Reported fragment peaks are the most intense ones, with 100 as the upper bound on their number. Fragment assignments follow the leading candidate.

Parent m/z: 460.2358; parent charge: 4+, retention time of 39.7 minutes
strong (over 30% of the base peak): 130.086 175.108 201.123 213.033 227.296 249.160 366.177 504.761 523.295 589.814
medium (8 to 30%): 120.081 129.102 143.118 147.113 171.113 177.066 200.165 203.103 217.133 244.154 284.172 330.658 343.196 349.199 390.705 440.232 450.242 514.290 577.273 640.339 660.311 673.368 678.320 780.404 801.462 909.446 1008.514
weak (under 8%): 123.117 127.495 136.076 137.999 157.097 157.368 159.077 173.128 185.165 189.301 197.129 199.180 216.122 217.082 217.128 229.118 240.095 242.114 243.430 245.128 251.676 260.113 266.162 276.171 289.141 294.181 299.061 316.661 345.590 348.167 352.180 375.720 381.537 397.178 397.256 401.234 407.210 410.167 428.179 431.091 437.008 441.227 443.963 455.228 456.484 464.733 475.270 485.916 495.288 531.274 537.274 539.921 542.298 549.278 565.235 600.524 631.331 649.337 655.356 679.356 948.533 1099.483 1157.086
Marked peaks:
147.113	y1
284.172	y2
397.256	y3
673.368	y5
801.462	y6
401.234	y6++
948.533	y7
523.295	y8++
349.199	y8+++
631.331	y10++
537.274	y13+++
229.118	b2
366.177	b3
577.273	b5
289.141	b5++
678.320	b6
397.178	b7++
129.102	y1-H2O
130.086	y1-NH3
266.162	y2-H2O
655.356	y5-H2O
514.290	y8-H2O++
348.167	b3-H2O
660.311	b6-H2O
330.658	b6-H2O++
201.123	a2
549.278	a5
428.179	PNTD internal
649.337	PFKFE internal
120.081	immonium F
ID: DLHPNTDPFKFEIHK, probability 99%
Modifications: none | Elemental formula: C85H124N22O24 | Bond coverage: 11 of 14 | Neutral mass: 1836.914 Da | Order not fixed by the main ion series: D1-L2, P4-N5, F11-E12
Further peaks fit a co-eluting peptide: TTGIVETHFTFK, charge 3, m/z 460.91; its peaks: b2 203.103, y2 294.181, y4 542.298, y5 679.356, y6 780.404, y7 909.446, y8 1008.514

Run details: The sample was sourced from Homo sapiens. Proteins were digested with trypsin. Spectra were acquired by HCD fragmentation; the instrument was Orbitrap Exploris 480.